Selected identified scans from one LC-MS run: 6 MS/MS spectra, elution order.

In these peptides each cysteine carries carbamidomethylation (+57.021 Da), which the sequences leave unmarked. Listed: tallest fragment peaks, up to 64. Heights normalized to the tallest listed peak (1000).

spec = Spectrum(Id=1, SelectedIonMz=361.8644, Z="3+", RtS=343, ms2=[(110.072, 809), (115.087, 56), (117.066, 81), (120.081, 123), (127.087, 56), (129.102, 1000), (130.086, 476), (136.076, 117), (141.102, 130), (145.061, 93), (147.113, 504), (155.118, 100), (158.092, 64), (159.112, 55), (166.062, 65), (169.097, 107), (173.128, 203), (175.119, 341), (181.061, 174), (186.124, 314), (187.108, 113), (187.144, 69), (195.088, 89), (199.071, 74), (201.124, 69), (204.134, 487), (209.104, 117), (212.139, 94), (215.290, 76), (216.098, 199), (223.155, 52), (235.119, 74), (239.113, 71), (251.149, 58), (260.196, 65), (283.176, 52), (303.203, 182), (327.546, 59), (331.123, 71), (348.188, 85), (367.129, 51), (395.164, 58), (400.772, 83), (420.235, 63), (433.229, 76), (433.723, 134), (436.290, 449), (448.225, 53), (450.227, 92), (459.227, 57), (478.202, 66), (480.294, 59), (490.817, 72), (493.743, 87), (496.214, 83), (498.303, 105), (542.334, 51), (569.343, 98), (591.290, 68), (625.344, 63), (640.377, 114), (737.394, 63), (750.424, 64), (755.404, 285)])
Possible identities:
1. LSQDAAHTIK (secure)
Mass error: -0.6 ppm; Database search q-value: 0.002; Source protein: Aminotransferase class V domain-containing protein (BRADI_3g39750v3, A0A0Q3FGU5); Precursor neutral mass: 1082.571 Da; Residues the ladder does not order: L1-S2, H7-T8
Ions assigned:
| m/z | ion |
|---|---|
| 147.11 | y1 |
| 260.20 | y2 |
| 498.30 | y4 |
| 569.34 | y5 |
| 640.38 | y6 |
| 755.40 | y7 |
| 201.12 | b2 |
| 129.10 | y1-H2O |
| 130.09 | y1-NH3 |
| 480.29 | y4-H2O |
| 737.39 | y7-H2O |
| 433.23 | y8-H2O^2 |
| 433.72 | y8-NH3^2 |
| 173.13 | a2 |
| 331.12 | SQD internal |
| 395.16 | DAAH internal |
| 110.07 | immonium H |

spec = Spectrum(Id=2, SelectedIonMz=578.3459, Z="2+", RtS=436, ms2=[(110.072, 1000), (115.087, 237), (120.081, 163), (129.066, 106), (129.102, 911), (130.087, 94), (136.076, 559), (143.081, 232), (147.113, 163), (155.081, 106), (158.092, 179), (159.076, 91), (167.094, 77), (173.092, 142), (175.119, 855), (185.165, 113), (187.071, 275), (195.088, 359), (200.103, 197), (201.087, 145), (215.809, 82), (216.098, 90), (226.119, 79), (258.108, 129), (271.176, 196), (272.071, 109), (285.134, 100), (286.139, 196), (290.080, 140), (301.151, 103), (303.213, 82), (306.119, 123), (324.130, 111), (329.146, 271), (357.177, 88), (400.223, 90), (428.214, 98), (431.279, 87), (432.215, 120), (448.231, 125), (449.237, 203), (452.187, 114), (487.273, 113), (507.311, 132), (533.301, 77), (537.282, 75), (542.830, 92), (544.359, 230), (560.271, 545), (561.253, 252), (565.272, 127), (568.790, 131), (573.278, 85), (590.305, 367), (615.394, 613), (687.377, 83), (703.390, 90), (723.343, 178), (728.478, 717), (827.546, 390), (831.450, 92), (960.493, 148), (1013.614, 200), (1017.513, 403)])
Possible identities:
1. AAGEVLALQKR (secure)
Mass error: +0.1 ppm; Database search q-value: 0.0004; Source protein: Glucose-6-phosphate isomerase (LOC100828035, I1IQV5); Precursor neutral mass: 1154.677 Da; Residues the ladder does not order: L8-Q9
Ions assigned:
| m/z | ion |
|---|---|
| 175.12 | y1 |
| 303.21 | y2 |
| 544.36 | y4 |
| 615.39 | y5 |
| 728.48 | y6 |
| 827.55 | y7 |
| 1013.61 | y9 |
| 507.31 | y9^2 |
| 542.83 | y10^2 |
| 143.08 | b2 |
| 200.10 | b3 |
| 329.15 | b4 |
| 428.21 | b5 |
| 158.09 | y1-NH3 |
| 115.09 | a2 |
| 301.15 | a4 |
| 400.22 | a5 |
| 258.11 | AGE internal |
| 286.14 | GEV internal |
| 357.18 | AGEV internal |

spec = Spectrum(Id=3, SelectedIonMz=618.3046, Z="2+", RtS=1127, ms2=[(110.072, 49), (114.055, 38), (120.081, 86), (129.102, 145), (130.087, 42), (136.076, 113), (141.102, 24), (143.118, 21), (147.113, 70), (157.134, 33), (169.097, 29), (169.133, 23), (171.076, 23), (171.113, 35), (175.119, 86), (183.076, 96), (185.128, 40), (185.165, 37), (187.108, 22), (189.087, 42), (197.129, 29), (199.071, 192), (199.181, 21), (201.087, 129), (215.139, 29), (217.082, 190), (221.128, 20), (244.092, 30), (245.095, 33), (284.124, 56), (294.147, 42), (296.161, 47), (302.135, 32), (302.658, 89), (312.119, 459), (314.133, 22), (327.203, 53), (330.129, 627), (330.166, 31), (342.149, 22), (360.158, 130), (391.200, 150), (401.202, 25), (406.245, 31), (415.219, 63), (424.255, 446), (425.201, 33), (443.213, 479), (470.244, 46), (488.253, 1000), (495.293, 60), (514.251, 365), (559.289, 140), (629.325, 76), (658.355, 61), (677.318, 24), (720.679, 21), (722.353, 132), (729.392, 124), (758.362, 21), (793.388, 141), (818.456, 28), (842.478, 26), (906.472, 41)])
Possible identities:
1. [Acetyl]-ASELAYAPPM[Oxidation]K (secure)
Mass error: +3.5 ppm; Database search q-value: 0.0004; Source protein: Small ribosomal subunit protein uS10 domain-containing protein (LOC100838410, I1H1V2); Precursor neutral mass: 1234.595 Da; Residues the ladder does not order: none
Ions assigned:
| m/z | ion |
|---|---|
| 147.11 | y1 |
| 294.15 | y2 |
| 391.20 | y3 |
| 488.25 | y4 |
| 559.29 | y5 |
| 722.35 | y6 |
| 793.39 | y7 |
| 906.47 | y8 |
| 114.06 | b1 |
| 201.09 | b2 |
| 330.13 | b3 |
| 443.21 | b4 |
| 514.25 | b5 |
| 677.32 | b6 |
| 129.10 | y1-H2O |
| 130.09 | y1-NH3 |
| 327.20 | y3-CH4SO |
| 424.26 | y4-CH4SO |
| 470.24 | y4-H2O |
| 495.29 | y5-CH4SO |
| 658.36 | y6-CH4SO |
| 729.39 | y7-CH4SO |
| 842.48 | y8-CH4SO |
| 183.08 | b2-H2O |
| 312.12 | b3-H2O |
| 425.20 | b4-H2O |
| 302.14 | a3 |
| 415.22 | a4 |
| 141.10 | AP-CO internal |
| 157.13 | LA-CO internal |
| 169.10 | AP internal |
| 185.13 | LA internal |
| 189.09 | SE-CO internal |
| 199.07 | SE-H2O internal |
| 217.08 | SE internal |
| 245.10 | PM[Oxidation] internal |
| 330.17 | SEL internal |
| 342.15 | PPM[Oxidation] internal |
| 401.20 | SELA internal |
| 136.08 | immonium Y |

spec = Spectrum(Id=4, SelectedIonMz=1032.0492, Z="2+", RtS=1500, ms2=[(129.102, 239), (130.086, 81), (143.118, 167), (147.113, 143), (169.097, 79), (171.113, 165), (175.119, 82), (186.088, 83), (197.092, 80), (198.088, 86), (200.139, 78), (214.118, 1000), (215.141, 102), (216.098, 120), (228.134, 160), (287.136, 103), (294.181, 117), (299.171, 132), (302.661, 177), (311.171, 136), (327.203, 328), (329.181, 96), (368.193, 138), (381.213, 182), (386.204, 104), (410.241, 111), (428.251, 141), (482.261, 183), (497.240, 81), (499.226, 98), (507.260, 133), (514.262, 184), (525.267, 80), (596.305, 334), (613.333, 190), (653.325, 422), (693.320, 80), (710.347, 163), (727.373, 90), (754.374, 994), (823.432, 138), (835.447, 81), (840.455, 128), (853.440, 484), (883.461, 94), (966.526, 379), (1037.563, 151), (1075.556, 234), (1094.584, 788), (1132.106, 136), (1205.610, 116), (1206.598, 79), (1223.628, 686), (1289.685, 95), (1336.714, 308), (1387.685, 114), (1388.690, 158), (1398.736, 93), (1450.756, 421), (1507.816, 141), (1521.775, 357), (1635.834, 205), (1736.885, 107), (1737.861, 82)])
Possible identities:
1. VNLTNANLEGALVTGNTSFK (secure)
Mass error: +7.0 ppm; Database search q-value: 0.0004; Source protein: Uncharacterized protein (LOC100832450, I1HBX6); Precursor neutral mass: 2062.084 Da; Residues the ladder does not order: V1-N2, N5-A6
Ions assigned:
| m/z | ion |
|---|---|
| 147.11 | y1 |
| 294.18 | y2 |
| 381.21 | y3 |
| 482.26 | y4 |
| 596.31 | y5 |
| 653.33 | y6 |
| 754.37 | y7 |
| 853.44 | y8 |
| 966.53 | y9 |
| 1037.56 | y10 |
| 1094.58 | y11 |
| 1223.63 | y12 |
| 1336.71 | y13 |
| 1450.76 | y14 |
| 1635.83 | y16 |
| 1736.89 | y17 |
| 214.12 | b2 |
| 327.20 | b3 |
| 428.25 | b4 |
| 613.33 | b6 |
| 727.37 | b7 |
| 840.46 | b8 |
| 129.10 | y1-H2O |
| 130.09 | y1-NH3 |
| 1205.61 | y12-H2O |
| 1206.60 | y12-NH3 |
| 197.09 | b2-NH3 |
| 410.24 | b4-H2O |
| 525.27 | b5-NH3 |
| 710.35 | b7-NH3 |
| 823.43 | b8-NH3 |
| 186.09 | NA internal |
| 198.09 | TN-H2O internal |
| 200.14 | NL-CO internal |
| 215.14 | LT internal |
| 216.10 | TN internal |
| 228.13 | NL internal |
| 287.14 | TNA internal |
| 299.17 | ANL internal |
| 311.17 | NLT-H2O internal |
| 329.18 | NLT internal |

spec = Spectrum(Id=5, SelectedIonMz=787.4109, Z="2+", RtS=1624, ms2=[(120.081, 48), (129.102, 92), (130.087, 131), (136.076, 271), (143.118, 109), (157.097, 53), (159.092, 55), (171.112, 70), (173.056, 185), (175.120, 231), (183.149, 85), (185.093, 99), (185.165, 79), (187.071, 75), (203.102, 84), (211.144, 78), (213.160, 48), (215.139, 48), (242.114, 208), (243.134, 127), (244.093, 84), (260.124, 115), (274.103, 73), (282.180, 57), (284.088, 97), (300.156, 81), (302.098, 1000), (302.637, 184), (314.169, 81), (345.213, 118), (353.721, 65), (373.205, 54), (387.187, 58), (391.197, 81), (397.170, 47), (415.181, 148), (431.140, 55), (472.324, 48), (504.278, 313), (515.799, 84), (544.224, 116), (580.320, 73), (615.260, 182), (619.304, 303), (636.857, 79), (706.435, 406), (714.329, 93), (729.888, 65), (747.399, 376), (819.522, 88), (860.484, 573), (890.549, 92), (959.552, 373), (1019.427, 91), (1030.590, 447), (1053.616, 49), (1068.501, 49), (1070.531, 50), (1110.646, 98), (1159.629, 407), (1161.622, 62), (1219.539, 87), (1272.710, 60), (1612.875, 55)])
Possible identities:
1. DGEIEAVLKDISER (secure)
Mass error: +4.9 ppm; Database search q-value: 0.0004; Source protein: Protein THYLAKOID FORMATION1, chloroplastic (LOC100839581, A0A0Q3RRV6); Precursor neutral mass: 1572.807 Da; Residues the ladder does not order: S12-E13
Ions assigned:
| m/z | ion |
|---|---|
| 175.12 | y1 |
| 391.20 | y3 |
| 504.28 | y4 |
| 619.30 | y5 |
| 747.40 | y6 |
| 860.48 | y7 |
| 959.55 | y8 |
| 1030.59 | y9 |
| 515.80 | y9^2 |
| 1159.63 | y10 |
| 580.32 | y10^2 |
| 1272.71 | y11 |
| 636.86 | y11^2 |
| 729.89 | y13^2 |
| 173.06 | b2 |
| 302.10 | b3 |
| 415.18 | b4 |
| 544.22 | b5 |
| 615.26 | b6 |
| 714.33 | b7 |
| 1070.53 | b10 |
| 284.09 | b3-H2O |
| 397.17 | b4-H2O |
| 274.10 | a3 |
| 387.19 | a4 |
| 143.12 | AV-CO internal |
| 171.11 | AV internal |
| 185.17 | VL-CO internal |
| 187.07 | GE internal |
| 213.16 | VL internal |
| 215.14 | EI-CO internal |
| 243.13 | EI internal |
| 300.16 | GEI internal |
| 314.17 | IEA internal |

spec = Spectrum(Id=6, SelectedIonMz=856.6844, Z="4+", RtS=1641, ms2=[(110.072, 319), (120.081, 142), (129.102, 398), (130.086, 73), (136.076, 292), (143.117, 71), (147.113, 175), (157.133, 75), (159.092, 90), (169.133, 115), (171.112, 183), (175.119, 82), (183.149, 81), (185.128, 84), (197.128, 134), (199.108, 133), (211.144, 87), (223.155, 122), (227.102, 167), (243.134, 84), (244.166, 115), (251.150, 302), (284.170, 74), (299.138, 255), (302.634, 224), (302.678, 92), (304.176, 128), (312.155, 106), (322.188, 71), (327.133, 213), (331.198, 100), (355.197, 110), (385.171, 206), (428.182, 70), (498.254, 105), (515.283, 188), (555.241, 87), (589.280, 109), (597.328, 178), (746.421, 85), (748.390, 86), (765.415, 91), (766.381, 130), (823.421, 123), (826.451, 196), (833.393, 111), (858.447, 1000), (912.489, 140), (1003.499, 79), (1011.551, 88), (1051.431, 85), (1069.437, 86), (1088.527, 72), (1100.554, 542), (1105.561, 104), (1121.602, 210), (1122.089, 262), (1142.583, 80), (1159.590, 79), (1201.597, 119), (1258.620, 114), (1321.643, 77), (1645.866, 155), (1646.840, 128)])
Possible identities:
1. YYTPVDENSIPTGEIVPVKDTPFDFTTLHK (probable)
Mass error: +4.8 ppm; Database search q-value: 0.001; Source protein: Aldose 1-epimerase (LOC100837094, I1I2W4); Precursor neutral mass: 3422.708 Da; Residues the ladder does not order: P4-S9, P11-V16, P17-K19, D20-T21, P22-D24, F25-L28
Ions assigned:
| m/z | ion |
|---|---|
| 147.11 | y1 |
| 284.17 | y2 |
| 746.42 | y6 |
| 1105.56 | y9 |
| 1321.64 | y11 |
| 1645.87 | y14 |
| 823.42 | y14^2 |
| 1121.60 | y20^2 |
| 327.13 | b2 |
| 428.18 | b3 |
| 1069.44 | b9 |
| 129.10 | y1-H2O |
| 130.09 | y1-NH3 |
| 1088.53 | y9-NH3 |
| 766.38 | y13-NH3^2 |
| 1051.43 | b9-H2O |
| 1100.55 | b20-H2O^2 |
| 299.14 | a2 |
| 312.16 | PVD internal |
| 385.17 | PTGE internal |
| 498.25 | PTGEI internal |
| 555.24 | PVDEN internal |
| 597.33 | PTGEIV internal |
| 110.07 | immonium H |
| 120.08 | immonium F |
| 136.08 | immonium Y |

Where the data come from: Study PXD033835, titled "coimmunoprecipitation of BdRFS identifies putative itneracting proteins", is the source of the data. The sample under study is from Brachypodium distachyon. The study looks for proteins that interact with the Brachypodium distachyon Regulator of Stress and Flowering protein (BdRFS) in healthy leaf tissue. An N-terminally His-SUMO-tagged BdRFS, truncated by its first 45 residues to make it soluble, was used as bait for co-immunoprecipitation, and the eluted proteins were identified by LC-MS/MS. Sample details: material: leaf; health: healthy; extract: co-immunoprecipitation eluate, in-gel trypsin digest. Cleavage enzyme: trypsin. Precursors were fragmented using HCD; instrument: Q Exactive HF.